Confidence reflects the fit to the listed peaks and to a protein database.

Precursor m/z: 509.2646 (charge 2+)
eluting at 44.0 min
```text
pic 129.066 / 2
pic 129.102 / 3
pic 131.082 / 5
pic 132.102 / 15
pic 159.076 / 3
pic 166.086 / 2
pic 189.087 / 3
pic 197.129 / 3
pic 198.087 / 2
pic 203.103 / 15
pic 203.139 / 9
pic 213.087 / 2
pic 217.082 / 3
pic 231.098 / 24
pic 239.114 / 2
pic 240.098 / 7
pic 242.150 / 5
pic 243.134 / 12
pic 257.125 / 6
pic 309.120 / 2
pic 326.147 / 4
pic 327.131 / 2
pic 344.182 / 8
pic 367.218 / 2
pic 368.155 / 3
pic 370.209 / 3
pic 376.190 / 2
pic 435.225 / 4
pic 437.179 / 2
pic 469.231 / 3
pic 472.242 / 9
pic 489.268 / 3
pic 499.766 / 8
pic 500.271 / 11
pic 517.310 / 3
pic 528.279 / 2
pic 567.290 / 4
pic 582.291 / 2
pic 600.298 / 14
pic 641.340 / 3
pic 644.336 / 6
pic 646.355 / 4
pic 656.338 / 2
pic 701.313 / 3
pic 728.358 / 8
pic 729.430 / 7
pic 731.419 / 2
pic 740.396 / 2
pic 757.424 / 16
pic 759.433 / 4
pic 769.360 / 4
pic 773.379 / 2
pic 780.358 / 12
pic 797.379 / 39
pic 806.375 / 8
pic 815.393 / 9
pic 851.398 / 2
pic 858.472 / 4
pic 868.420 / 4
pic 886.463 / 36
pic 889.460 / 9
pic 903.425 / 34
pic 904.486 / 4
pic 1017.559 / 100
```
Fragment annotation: y1+ 132.102; y2+ 203.139; b2+ 231.098; b3+ 344.182; b4+ 472.242; b5+ 600.298; b6+ 728.358; b7+ 815.393; y5-H2O+ 528.279; y6-H2O+ 656.338; b2-H2O+ 213.087; b5-H2O+ 582.291; b7-H2O+ 797.379; b8-H2O+ 868.420; a2+ 203.103; internal IQQ 370.209
Interpretation: TEIQQQSAL
Reliability: 99%
Mods: none; Intensity explained: 30%; Cleavages seen: 7 of 8; Protein: Signal recognition particle receptor subunit alpha (SRPRA, P08240); Residues: 96-104; Neutral mass: 1016.515 Da

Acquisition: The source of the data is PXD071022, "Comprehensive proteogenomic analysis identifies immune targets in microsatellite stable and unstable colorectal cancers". Derived from Homo sapiens. Sample details: material: primary tumor tissue (large intestine); clinical group: colorectal adenocarcinoma; extract: HLA class I peptides (W6/32 immunoprecipitation). Digestion enzyme: none used. Which instrument? Orbitrap Ascend.